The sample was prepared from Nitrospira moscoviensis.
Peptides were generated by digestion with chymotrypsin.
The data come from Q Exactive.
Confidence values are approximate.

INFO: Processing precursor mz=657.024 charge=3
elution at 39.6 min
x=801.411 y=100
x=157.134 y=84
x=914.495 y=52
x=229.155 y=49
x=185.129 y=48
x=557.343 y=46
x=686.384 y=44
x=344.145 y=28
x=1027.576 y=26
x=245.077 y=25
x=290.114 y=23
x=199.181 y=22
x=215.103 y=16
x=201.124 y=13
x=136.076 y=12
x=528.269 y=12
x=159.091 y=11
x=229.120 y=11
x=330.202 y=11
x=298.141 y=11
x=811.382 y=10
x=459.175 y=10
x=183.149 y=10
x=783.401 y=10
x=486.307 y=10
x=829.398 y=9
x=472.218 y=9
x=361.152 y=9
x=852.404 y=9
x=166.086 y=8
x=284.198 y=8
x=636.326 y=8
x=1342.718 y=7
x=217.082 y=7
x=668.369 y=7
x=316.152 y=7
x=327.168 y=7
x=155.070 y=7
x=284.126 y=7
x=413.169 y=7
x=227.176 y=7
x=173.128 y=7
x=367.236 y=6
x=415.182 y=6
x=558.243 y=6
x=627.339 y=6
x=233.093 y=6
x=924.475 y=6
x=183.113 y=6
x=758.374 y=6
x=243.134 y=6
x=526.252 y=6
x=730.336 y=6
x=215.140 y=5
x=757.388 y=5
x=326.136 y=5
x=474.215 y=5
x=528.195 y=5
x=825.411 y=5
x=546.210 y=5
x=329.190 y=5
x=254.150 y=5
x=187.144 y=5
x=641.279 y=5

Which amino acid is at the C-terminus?
Leucine or isoleucine, L/I.

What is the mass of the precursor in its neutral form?
1968.050 Da, from (m/z − 1.00728) × 3.

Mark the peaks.
y2 = 229.16, y3 = 330.20, y4 = 486.31, y5 = 557.34, y6 = 686.38, y7 = 801.41, y8 = 914.50, y9 = 1027.58, y12 = 1342.72, b2 = 185.13, b3 = 284.20, b5 = 528.27, b6 = 627.34, b8 = 829.40, y6-18 = 668.37, y7-18 = 783.40, b8-18 = 811.38, b9-18 = 924.48, a2 = 157.13, internal-SI-28 = 173.13, internal-SI-18 = 183.11, internal-IL-28 = 199.18, internal-SI = 201.12, internal-VD = 215.10, internal-DE-28 = 217.08, internal-IL = 227.18, internal-EV = 229.12, internal-DE = 245.08, internal-DSI-18 = 298.14, internal-DSI = 316.15, internal-VDE-18 = 326.14, internal-VDE = 344.15, internal-DEVD = 459.18, internal-DEAR = 472.22

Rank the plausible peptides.
AIVDEVDSILIDEARTPL
Est. probability: 0.99

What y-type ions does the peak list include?
y2, y3, y4, y5, y6, y7, y8, y9 and y12.